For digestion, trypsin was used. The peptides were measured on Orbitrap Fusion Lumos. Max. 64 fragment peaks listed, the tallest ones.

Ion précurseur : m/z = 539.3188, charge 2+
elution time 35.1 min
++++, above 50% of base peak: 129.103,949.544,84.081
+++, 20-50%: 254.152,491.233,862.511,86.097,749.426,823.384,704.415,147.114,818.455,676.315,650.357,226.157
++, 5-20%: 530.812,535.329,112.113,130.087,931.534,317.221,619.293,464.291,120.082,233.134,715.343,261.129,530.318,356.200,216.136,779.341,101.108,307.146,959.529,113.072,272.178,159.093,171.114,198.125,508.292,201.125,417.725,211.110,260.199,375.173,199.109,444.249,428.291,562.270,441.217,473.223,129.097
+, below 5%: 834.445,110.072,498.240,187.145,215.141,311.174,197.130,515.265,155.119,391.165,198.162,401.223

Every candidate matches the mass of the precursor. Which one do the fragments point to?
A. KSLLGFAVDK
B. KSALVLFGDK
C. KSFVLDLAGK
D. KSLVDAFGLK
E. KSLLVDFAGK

Final answer: D, KSLVDAFGLK. Matched b and y ions stand at 6 for A, 5 for B, 5 for C, 13 for D and 6 for E.

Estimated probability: 0.99
Marked peaks:
84.081  imm(K-17)
86.097  imm(L/I)
101.108  a1
120.082  imm(F)
129.103  y1-18
130.087  y1-17
147.114  y1
171.114  internal-GL
198.125  b2-18
199.109  b2-17
201.125  internal-SL
216.136  b2
260.199  y2
317.221  y3
391.165  internal-DAFG
428.291  b4
464.291  y4
530.318  p-18^2
530.812  p-17^2
535.329  y5
650.357  y6
749.426  y7
818.455  b8
862.511  y8
931.534  b9
949.544  y9